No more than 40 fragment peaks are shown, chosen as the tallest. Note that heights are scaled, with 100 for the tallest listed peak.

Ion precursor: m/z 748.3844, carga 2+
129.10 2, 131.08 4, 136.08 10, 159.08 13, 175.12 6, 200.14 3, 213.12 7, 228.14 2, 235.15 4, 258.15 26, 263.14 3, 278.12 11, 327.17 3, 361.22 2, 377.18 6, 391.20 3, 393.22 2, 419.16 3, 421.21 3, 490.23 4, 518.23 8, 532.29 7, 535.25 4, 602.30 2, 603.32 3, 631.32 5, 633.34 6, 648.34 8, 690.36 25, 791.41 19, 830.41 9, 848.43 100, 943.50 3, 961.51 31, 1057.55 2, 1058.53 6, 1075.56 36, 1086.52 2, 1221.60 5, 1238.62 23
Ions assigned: y1 (175.12), y3 (361.22), y5 (532.29), y6 (633.34), y7 (690.36), y8 (791.41), y9 (848.43), y10 (961.51), y11 (1075.56), y12 (1238.62), b2 (159.08), b3 (258.15), b4 (421.21), b5 (535.25), b6 (648.34), y9-H2O (830.41), y10-H2O (943.50), y11-H2O (1057.55), y11-NH3 (1058.53), y12-NH3 (1221.60), b5-NH3 (518.23), b6-NH3 (631.32), a2 (131.08), a4 (393.22), internal NL-CO (200.14), internal NL (228.14), internal VY-CO (235.15), internal VY (263.14), internal YN (278.12), internal VYN (377.18), internal YNL (391.20), imm(Y) (136.08)
Leading candidate: SAVYNLGTGTGNSVR (99%)
Formula: C62H102N20O23 | Theoretical neutral mass: 1494.7427 Da | Error: +7.7 ppm | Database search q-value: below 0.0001 | Protein match: UDP-glucose 4-epimerase (galE, A0A4P6HMU2) | Location: 247-261 | Observed mass: 1494.754 Da | Residues the ladder does not order: S1-A2, G11-N12, S13-V14

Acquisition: Recorded for this sample: material: cells; genotype: wild type; treatment: electron donor: ethanol; dose: 20 mM; medium: sulfate basal medium with cobalt and vitamin B12; time: mid-exponential phase. The proteins were cleaved with trypsin. Data were collected with HCD fragmentation on Orbitrap Exploris 480.